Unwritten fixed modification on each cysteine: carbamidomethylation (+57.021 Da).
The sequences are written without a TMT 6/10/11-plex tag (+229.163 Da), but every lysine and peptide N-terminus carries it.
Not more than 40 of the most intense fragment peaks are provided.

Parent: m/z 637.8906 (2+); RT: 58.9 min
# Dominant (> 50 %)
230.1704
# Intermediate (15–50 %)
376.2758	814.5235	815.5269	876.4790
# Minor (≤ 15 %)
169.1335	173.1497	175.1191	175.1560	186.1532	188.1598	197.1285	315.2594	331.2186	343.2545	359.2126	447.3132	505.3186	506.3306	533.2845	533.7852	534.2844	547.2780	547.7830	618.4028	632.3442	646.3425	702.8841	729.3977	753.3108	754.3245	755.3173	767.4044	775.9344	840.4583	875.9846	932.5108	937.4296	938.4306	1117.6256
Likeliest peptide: IQEEVAK, strong
Chemical formula: C51[13C]8H101N11[15N]2O17
Error: +1.5 ppm
Matched intensity: 33%
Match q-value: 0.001
Protein: Complement C5 (C5, A0ABI7X0N2)
Position in protein: 684-690
Peak assignments: 230.1704 = whole tag; 315.2594 = a1; 343.2545 = b1; 376.2758 = y1; 447.3132 = y2; 729.3977 = b4

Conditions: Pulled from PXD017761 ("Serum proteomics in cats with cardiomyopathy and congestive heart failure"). Sample source (organism): Felis catus. Experimental condition: material: serum. Proteolytic enzyme: trypsin. Acquisition was done on Q Exactive.